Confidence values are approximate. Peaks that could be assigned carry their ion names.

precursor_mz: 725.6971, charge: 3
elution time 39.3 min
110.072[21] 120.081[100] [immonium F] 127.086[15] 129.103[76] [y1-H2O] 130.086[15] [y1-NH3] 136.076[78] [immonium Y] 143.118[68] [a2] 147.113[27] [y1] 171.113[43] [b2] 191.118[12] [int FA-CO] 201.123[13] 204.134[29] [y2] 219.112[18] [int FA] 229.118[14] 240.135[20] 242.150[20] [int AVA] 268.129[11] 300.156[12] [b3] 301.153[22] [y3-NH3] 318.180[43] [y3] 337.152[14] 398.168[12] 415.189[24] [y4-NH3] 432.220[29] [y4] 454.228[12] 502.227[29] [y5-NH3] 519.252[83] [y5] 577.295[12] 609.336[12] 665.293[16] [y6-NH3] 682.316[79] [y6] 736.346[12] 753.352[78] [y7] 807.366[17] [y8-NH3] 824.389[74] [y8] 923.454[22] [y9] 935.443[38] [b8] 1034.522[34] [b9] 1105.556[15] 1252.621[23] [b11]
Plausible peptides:
1. GLETNEKYVFAVAAYSNNGK - very high
Formula: C97H147N25O32
Theoretical neutral mass: 2174.0644 Da
Error: +2.3 ppm
Bonds covered: 13 of 19

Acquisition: Conditions of this sample: run type: standard. Fragmented using HCD. The peptides are synthetic standards.